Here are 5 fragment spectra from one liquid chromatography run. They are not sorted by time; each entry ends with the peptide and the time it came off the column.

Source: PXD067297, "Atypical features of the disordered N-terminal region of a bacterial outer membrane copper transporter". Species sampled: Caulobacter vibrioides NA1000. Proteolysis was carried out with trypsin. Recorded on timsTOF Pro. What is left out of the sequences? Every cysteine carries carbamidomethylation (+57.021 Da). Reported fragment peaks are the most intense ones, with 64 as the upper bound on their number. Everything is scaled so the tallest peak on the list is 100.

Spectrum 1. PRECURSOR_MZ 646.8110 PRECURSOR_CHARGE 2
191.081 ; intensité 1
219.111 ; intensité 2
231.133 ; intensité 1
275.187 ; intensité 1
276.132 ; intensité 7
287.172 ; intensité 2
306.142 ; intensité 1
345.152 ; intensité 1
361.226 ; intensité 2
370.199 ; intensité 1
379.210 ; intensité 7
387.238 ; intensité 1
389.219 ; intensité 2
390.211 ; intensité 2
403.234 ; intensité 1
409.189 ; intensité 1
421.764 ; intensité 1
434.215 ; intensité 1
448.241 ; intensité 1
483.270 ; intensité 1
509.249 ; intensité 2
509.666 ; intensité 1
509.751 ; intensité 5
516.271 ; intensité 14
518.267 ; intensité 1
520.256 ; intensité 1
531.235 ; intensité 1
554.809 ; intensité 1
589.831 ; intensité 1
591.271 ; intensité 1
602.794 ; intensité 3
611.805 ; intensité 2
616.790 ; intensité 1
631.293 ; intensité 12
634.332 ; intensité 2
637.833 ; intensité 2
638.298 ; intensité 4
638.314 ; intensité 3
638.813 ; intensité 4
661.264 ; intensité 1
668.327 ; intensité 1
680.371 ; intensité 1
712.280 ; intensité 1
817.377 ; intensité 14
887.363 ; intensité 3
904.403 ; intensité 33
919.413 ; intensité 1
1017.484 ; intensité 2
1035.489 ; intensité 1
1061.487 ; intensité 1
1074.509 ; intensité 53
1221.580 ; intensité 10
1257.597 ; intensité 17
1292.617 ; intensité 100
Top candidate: AFGLSWDHFGR
Confidence: very strong
Ion assignments:
191.081 ; intensité 1 "?"
219.111 ; intensité 2 "b(2)"
231.133 ; intensité 1 "?"
275.187 ; intensité 1 "?"
276.132 ; intensité 7 "b(3)"
287.172 ; intensité 2 "?"
306.142 ; intensité 1 "?"
345.152 ; intensité 1 "?"
361.226 ; intensité 2 "a(4)"
370.199 ; intensité 1 "?"
379.210 ; intensité 7 "y(3)"
387.238 ; intensité 1 "?"
389.219 ; intensité 2 "b(4)"
390.211 ; intensité 2 "?"
403.234 ; intensité 1 "?"
409.189 ; intensité 1 "y(6)^2"
421.764 ; intensité 1 "?"
434.215 ; intensité 1 "?"
448.241 ; intensité 1 "?"
483.270 ; intensité 1 "?"
509.249 ; intensité 2 "y(8)^2"
509.666 ; intensité 1 "?"
509.751 ; intensité 5 "?"
516.271 ; intensité 14 "y(4)"
518.267 ; intensité 1 "?"
520.256 ; intensité 1 "?"
531.235 ; intensité 1 "?"
554.809 ; intensité 1 "?"
589.831 ; intensité 1 "?"
591.271 ; intensité 1 "?"
602.794 ; intensité 3 "?"
611.805 ; intensité 2 "?"
616.790 ; intensité 1 "?"
631.293 ; intensité 12 "y(5)"
634.332 ; intensité 2 "?"
637.833 ; intensité 2 "?"
638.298 ; intensité 4 "p-17^2"
638.314 ; intensité 3 "?"
638.813 ; intensité 4 "?"
661.264 ; intensité 1 "?"
668.327 ; intensité 1 "?"
680.371 ; intensité 1 "?"
712.280 ; intensité 1 "?"
817.377 ; intensité 14 "y(6)"
887.363 ; intensité 3 "y(7)-17"
904.403 ; intensité 33 "y(7)"
919.413 ; intensité 1 "?"
1017.484 ; intensité 2 "y(8)"
1035.489 ; intensité 1 "?"
1061.487 ; intensité 1 "b(9)"
1074.509 ; intensité 53 "y(9)"
1221.580 ; intensité 10 "y(10)"
1257.597 ; intensité 17 "?"
1292.617 ; intensité 100 "p"
Eluted at 40.9 min

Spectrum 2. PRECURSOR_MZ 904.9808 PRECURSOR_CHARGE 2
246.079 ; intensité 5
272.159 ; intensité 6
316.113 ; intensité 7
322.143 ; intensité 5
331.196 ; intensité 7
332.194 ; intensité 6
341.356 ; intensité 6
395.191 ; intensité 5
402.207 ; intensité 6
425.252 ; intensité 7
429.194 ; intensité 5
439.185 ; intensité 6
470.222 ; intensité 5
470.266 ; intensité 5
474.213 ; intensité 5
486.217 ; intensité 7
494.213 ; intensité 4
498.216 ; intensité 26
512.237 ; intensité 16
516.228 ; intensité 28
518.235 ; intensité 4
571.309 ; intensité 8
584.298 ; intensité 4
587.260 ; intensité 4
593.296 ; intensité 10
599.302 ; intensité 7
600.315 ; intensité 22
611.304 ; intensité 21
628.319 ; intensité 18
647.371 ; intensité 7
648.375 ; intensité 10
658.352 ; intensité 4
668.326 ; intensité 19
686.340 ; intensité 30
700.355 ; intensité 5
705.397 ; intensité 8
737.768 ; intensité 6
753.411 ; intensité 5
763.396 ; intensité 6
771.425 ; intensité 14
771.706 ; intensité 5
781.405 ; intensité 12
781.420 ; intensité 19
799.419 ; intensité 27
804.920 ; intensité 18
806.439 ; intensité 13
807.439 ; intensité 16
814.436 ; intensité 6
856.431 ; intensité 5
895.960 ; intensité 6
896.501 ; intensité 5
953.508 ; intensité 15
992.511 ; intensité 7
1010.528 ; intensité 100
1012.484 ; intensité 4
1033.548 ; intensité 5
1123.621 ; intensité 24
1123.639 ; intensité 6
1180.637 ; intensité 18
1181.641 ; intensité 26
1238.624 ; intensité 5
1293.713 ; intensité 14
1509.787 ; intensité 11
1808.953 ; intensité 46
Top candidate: TVADELGLGFTGLGFSPK
Confidence: very strong
Ion assignments:
246.079 ; intensité 5 "?"
272.159 ; intensité 6 "b(3)"
316.113 ; intensité 7 "internal-ADE"
322.143 ; intensité 5 "?"
331.196 ; intensité 7 "y(3)"
332.194 ; intensité 6 "?"
341.356 ; intensité 6 "?"
395.191 ; intensité 5 "?"
402.207 ; intensité 6 "?"
425.252 ; intensité 7 "?"
429.194 ; intensité 5 "internal-ADEL"
439.185 ; intensité 6 "?"
470.222 ; intensité 5 "?"
470.266 ; intensité 5 "?"
474.213 ; intensité 5 "?"
486.217 ; intensité 7 "?"
494.213 ; intensité 4 "?"
498.216 ; intensité 26 "b(5)-18"
512.237 ; intensité 16 "?"
516.228 ; intensité 28 "b(5)"
518.235 ; intensité 4 "?"
571.309 ; intensité 8 "?"
584.298 ; intensité 4 "?"
587.260 ; intensité 4 "?"
593.296 ; intensité 10 "?"
599.302 ; intensité 7 "?"
600.315 ; intensité 22 "?"
611.304 ; intensité 21 "b(6)-18"
628.319 ; intensité 18 "?"
647.371 ; intensité 7 "y(13)^2"
648.375 ; intensité 10 "y(6)"
658.352 ; intensité 4 "?"
668.326 ; intensité 19 "b(7)-18"
686.340 ; intensité 30 "b(7)"
700.355 ; intensité 5 "?"
705.397 ; intensité 8 "y(7)"
737.768 ; intensité 6 "?"
753.411 ; intensité 5 "?"
763.396 ; intensité 6 "?"
771.425 ; intensité 14 "a(8)"
771.706 ; intensité 5 "?"
781.405 ; intensité 12 "b(8)-18"
781.420 ; intensité 19 "?"
799.419 ; intensité 27 "b(8)"
804.920 ; intensité 18 "y(16)^2"
806.439 ; intensité 13 "y(8)"
807.439 ; intensité 16 "?"
814.436 ; intensité 6 "?"
856.431 ; intensité 5 "b(9)"
895.960 ; intensité 6 "p-18^2"
896.501 ; intensité 5 "?"
953.508 ; intensité 15 "y(9)"
992.511 ; intensité 7 "y(10)-18"
1010.528 ; intensité 100 "y(10)"
1012.484 ; intensité 4 "?"
1033.548 ; intensité 5 "?"
1123.621 ; intensité 24 "y(11)"
1123.639 ; intensité 6 "?"
1180.637 ; intensité 18 "y(12)"
1181.641 ; intensité 26 "?"
1238.624 ; intensité 5 "?"
1293.713 ; intensité 14 "y(13)"
1509.787 ; intensité 11 "?"
1808.953 ; intensité 46 "?"
Eluted at 54.2 min

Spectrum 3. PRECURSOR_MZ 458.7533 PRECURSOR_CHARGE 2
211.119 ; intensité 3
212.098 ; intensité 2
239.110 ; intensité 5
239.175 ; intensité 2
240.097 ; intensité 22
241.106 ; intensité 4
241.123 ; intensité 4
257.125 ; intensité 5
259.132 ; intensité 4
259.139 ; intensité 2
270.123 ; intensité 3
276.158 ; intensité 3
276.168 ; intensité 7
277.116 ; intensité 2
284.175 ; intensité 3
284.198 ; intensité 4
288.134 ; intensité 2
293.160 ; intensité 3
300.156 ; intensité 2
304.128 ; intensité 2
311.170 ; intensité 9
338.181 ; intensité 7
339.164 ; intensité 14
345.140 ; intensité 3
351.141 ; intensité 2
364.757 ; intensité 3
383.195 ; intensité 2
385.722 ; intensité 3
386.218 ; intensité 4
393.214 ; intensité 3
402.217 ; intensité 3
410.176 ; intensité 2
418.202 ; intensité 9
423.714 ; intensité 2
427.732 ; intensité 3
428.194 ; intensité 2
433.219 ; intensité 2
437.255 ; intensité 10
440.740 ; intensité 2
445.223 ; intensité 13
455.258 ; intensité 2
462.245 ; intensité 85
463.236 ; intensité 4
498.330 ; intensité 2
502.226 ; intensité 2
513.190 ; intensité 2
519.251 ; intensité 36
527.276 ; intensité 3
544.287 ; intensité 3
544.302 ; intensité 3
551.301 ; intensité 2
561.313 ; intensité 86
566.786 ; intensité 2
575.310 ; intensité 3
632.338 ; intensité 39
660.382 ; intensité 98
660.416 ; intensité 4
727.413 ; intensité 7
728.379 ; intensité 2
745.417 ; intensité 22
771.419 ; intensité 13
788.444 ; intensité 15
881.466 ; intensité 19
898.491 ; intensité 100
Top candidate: QQVVWTR
Confidence: very strong
Ion assignments:
211.119 ; intensité 3 "?"
212.098 ; intensité 2 "?"
239.110 ; intensité 5 "b(2)-18"
239.175 ; intensité 2 "?"
240.097 ; intensité 22 "b(2)-17"
241.106 ; intensité 4 "?"
241.123 ; intensité 4 "?"
257.125 ; intensité 5 "b(2)"
259.132 ; intensité 4 "?"
259.139 ; intensité 2 "y(2)-17"
270.123 ; intensité 3 "internal-WT-18"
276.158 ; intensité 3 "?"
276.168 ; intensité 7 "y(2)"
277.116 ; intensité 2 "?"
284.175 ; intensité 3 "?"
284.198 ; intensité 4 "?"
288.134 ; intensité 2 "internal-WT"
293.160 ; intensité 3 "?"
300.156 ; intensité 2 "?"
304.128 ; intensité 2 "?"
311.170 ; intensité 9 "?"
338.181 ; intensité 7 "b(3)-18"
339.164 ; intensité 14 "b(3)-17"
345.140 ; intensité 3 "?"
351.141 ; intensité 2 "?"
364.757 ; intensité 3 "?"
383.195 ; intensité 2 "?"
385.722 ; intensité 3 "y(6)-18^2"
386.218 ; intensité 4 "?"
393.214 ; intensité 3 "?"
402.217 ; intensité 3 "?"
410.176 ; intensité 2 "?"
418.202 ; intensité 9 "?"
423.714 ; intensité 2 "?"
427.732 ; intensité 3 "?"
428.194 ; intensité 2 "?"
433.219 ; intensité 2 "?"
437.255 ; intensité 10 "b(4)-18"
440.740 ; intensité 2 "?"
445.223 ; intensité 13 "y(3)-17"
455.258 ; intensité 2 "b(4)"
462.245 ; intensité 85 "y(3)"
463.236 ; intensité 4 "?"
498.330 ; intensité 2 "?"
502.226 ; intensité 2 "?"
513.190 ; intensité 2 "?"
519.251 ; intensité 36 "?"
527.276 ; intensité 3 "?"
544.287 ; intensité 3 "y(4)-17"
544.302 ; intensité 3 "?"
551.301 ; intensité 2 "?"
561.313 ; intensité 86 "y(4)"
566.786 ; intensité 2 "?"
575.310 ; intensité 3 "?"
632.338 ; intensité 39 "?"
660.382 ; intensité 98 "y(5)"
660.416 ; intensité 4 "?"
727.413 ; intensité 7 "?"
728.379 ; intensité 2 "?"
745.417 ; intensité 22 "?"
771.419 ; intensité 13 "y(6)-17"
788.444 ; intensité 15 "y(6)"
881.466 ; intensité 19 "?"
898.491 ; intensité 100 "?"
Eluted at 21.2 min

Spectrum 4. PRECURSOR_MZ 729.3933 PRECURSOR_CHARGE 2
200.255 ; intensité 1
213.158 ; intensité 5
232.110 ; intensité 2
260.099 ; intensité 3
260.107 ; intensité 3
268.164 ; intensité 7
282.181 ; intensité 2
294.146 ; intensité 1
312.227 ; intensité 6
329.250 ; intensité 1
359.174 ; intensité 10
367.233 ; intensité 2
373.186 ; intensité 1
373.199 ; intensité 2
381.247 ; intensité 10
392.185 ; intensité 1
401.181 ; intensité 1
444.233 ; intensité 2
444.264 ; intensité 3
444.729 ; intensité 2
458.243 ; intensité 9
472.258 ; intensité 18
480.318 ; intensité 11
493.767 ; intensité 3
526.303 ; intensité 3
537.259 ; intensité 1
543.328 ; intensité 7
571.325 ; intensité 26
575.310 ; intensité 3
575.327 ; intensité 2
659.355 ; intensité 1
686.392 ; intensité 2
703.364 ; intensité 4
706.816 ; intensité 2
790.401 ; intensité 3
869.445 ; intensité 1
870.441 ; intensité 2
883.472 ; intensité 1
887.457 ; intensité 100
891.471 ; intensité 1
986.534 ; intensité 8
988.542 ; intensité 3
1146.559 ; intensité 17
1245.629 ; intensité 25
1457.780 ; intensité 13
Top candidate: VIVCVPSGATAVER
Confidence: very strong
Ion assignments:
200.255 ; intensité 1 "?"
213.158 ; intensité 5 "b(2)"
232.110 ; intensité 2 "internal-VC-28"
260.099 ; intensité 3 "?"
260.107 ; intensité 3 "internal-VC"
268.164 ; intensité 7 "?"
282.181 ; intensité 2 "?"
294.146 ; intensité 1 "?"
312.227 ; intensité 6 "b(3)"
329.250 ; intensité 1 "?"
359.174 ; intensité 10 "internal-VCV"
367.233 ; intensité 2 "?"
373.186 ; intensité 1 "?"
373.199 ; intensité 2 "?"
381.247 ; intensité 10 "?"
392.185 ; intensité 1 "?"
401.181 ; intensité 1 "?"
444.233 ; intensité 2 "y(9)^2"
444.264 ; intensité 3 "a(4)"
444.729 ; intensité 2 "?"
458.243 ; intensité 9 "?"
472.258 ; intensité 18 "b(4)"
480.318 ; intensité 11 "?"
493.767 ; intensité 3 "y(10)^2"
526.303 ; intensité 3 "?"
537.259 ; intensité 1 "?"
543.328 ; intensité 7 "a(5)"
571.325 ; intensité 26 "b(5)"
575.310 ; intensité 3 "y(5)"
575.327 ; intensité 2 "?"
659.355 ; intensité 1 "?"
686.392 ; intensité 2 "?"
703.364 ; intensité 4 "y(7)"
706.816 ; intensité 2 "?"
790.401 ; intensité 3 "y(8)"
869.445 ; intensité 1 "y(9)-18"
870.441 ; intensité 2 "y(9)-17"
883.472 ; intensité 1 "b(9)"
887.457 ; intensité 100 "y(9)"
891.471 ; intensité 1 "?"
986.534 ; intensité 8 "y(10)"
988.542 ; intensité 3 "?"
1146.559 ; intensité 17 "y(11)"
1245.629 ; intensité 25 "y(12)"
1457.780 ; intensité 13 "p"
Eluted at 32.3 min

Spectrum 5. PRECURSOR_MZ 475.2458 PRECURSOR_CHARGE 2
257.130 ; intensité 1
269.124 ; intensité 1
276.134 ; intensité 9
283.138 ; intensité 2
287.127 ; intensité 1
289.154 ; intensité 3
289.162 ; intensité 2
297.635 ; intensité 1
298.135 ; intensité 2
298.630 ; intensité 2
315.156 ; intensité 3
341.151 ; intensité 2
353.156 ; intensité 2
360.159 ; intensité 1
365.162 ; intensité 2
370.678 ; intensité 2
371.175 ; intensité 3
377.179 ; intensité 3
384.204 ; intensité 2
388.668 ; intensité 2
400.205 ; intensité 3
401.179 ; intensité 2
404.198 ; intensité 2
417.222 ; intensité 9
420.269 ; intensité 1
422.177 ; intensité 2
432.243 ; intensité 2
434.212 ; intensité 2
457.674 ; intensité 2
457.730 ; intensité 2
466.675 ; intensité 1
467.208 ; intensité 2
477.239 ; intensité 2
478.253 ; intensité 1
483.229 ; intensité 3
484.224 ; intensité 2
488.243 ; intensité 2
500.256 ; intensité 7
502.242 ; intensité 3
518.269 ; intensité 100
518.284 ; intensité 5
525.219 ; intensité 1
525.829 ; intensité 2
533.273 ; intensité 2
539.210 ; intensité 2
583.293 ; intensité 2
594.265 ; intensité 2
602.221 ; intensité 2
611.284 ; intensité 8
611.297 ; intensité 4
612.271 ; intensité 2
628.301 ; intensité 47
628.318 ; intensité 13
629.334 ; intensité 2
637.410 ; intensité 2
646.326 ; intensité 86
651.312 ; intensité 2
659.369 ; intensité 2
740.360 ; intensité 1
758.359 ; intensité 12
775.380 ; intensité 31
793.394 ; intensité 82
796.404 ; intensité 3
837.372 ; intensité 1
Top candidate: GVFQTQNR
Confidence: very strong
Ion assignments:
257.130 ; intensité 1 "?"
269.124 ; intensité 1 "?"
276.134 ; intensité 9 "internal-FQ"
283.138 ; intensité 2 "?"
287.127 ; intensité 1 "?"
289.154 ; intensité 3 "?"
289.162 ; intensité 2 "y(2)"
297.635 ; intensité 1 "?"
298.135 ; intensité 2 "?"
298.630 ; intensité 2 "?"
315.156 ; intensité 3 "y(5)-17^2"
341.151 ; intensité 2 "?"
353.156 ; intensité 2 "?"
360.159 ; intensité 1 "?"
365.162 ; intensité 2 "?"
370.678 ; intensité 2 "?"
371.175 ; intensité 3 "?"
377.179 ; intensité 3 "internal-FQT"
384.204 ; intensité 2 "?"
388.668 ; intensité 2 "?"
400.205 ; intensité 3 "?"
401.179 ; intensité 2 "?"
404.198 ; intensité 2 "?"
417.222 ; intensité 9 "y(3)"
420.269 ; intensité 1 "?"
422.177 ; intensité 2 "?"
432.243 ; intensité 2 "?"
434.212 ; intensité 2 "?"
457.674 ; intensité 2 "?"
457.730 ; intensité 2 "?"
466.675 ; intensité 1 "?"
467.208 ; intensité 2 "?"
477.239 ; intensité 2 "?"
478.253 ; intensité 1 "?"
483.229 ; intensité 3 "?"
484.224 ; intensité 2 "?"
488.243 ; intensité 2 "?"
500.256 ; intensité 7 "y(4)-18"
502.242 ; intensité 3 "?"
518.269 ; intensité 100 "y(4)"
518.284 ; intensité 5 "?"
525.219 ; intensité 1 "?"
525.829 ; intensité 2 "?"
533.273 ; intensité 2 "b(5)"
539.210 ; intensité 2 "?"
583.293 ; intensité 2 "?"
594.265 ; intensité 2 "?"
602.221 ; intensité 2 "?"
611.284 ; intensité 8 "?"
611.297 ; intensité 4 "?"
612.271 ; intensité 2 "?"
628.301 ; intensité 47 "?"
628.318 ; intensité 13 "y(5)-18"
629.334 ; intensité 2 "?"
637.410 ; intensité 2 "?"
646.326 ; intensité 86 "y(5)"
651.312 ; intensité 2 "?"
659.369 ; intensité 2 "?"
740.360 ; intensité 1 "?"
758.359 ; intensité 12 "?"
775.380 ; intensité 31 "b(7)"
793.394 ; intensité 82 "y(6)"
796.404 ; intensité 3 "?"
837.372 ; intensité 1 "?"
Eluted at 15.6 min